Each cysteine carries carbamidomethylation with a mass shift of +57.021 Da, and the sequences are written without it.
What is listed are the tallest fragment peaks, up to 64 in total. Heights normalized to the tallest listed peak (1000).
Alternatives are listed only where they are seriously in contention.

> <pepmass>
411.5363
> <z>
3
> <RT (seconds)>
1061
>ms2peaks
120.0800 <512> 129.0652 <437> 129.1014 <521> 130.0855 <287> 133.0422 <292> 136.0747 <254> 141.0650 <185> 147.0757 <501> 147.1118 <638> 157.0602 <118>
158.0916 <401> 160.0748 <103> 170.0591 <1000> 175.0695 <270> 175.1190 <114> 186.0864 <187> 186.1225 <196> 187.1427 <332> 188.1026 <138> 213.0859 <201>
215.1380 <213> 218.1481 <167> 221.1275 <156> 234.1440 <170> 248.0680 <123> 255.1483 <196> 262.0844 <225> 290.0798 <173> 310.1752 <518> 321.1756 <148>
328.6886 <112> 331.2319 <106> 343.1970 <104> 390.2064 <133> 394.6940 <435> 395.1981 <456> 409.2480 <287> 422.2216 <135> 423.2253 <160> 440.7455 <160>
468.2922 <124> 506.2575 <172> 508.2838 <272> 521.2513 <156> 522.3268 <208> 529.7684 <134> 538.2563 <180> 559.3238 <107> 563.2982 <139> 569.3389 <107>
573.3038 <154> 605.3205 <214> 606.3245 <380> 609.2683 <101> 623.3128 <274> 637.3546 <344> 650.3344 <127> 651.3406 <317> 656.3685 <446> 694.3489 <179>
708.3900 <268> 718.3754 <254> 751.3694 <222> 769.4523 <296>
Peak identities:
| m/z | ion |
|---|---|
| 147.1118 | y1 +K |
| 218.1481 | y2 +A |
| 331.2319 | y3 +L |
| 468.2922 | y4 +H |
| 569.3389 | y5 +T |
| 656.3685 | y6 +S |
| 328.6886 | y6++ |
| 769.4523 | y7 +L |
| 529.7684 | y9++ +CE |
| 175.0695 | b2 +SS |
| 129.1014 | y1-H2O |
| 130.0855 | y1-NH3 |
| 440.7455 | y8-H2O++ |
| 521.2513 | y9-NH3++ |
| 157.0602 | b2-H2O |
| 147.0757 | a2 |
| 133.0422 | imm C(cam) |
Putative peptide: SSCELSTHLAK (prob. 0.99)
Chemical formula: C50H85N15O19S
Precursor mass error: +0.3 ppm
Intensity explained: 28%
Backbone bonds with an ion: 8 of 10
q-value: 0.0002
Precursor neutral mass: 1231.587 Da

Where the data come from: The sample originates from Caenorhabditis elegans. Recorded for this sample: material: embryos; treatment: heat stress (26 °C); extract: GFP-Trap immunoprecipitation. For digestion, trypsin was used. Acquisition details: instrument Orbitrap Exploris 480, fragmentation HCD.